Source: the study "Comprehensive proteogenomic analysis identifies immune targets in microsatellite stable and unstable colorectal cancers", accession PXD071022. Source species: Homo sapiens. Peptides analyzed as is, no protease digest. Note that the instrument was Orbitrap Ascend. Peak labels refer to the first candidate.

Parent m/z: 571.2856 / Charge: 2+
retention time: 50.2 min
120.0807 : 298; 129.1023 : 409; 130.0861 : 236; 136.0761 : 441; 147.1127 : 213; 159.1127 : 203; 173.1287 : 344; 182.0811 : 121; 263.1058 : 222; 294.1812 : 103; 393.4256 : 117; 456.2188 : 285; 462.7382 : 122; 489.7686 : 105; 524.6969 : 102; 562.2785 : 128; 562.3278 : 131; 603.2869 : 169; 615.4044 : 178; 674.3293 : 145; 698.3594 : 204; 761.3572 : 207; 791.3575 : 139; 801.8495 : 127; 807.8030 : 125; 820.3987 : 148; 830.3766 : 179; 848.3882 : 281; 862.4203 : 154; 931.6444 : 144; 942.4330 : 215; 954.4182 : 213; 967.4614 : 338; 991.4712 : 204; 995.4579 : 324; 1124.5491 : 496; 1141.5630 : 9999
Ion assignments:
* 147.1127 = y1
* 294.1812 = y2
* 456.2188 = b4
* 603.2869 = b5
* 674.3293 = b6
* 761.3572 = b7
* 848.3882 = b8
* 995.4579 = b9
* 129.1023 = y1-18
* 130.0861 = y1-17
* 830.3766 = b8-18
* 820.3987 = a8
* 967.4614 = a9
* 562.2785 = p-18^2+
* 1141.5630 = p
* 120.0807 = immonium F
Putative peptide: RSPDFASSFK (very high, 99%)
Modified residues: none
Elemental formula: C51H76N14O16
Theoretical neutral mass: 1140.5564 Da
Mass error: +0.2 ppm
Taxon: Homo sapiens
Order taken from the database: R1-D4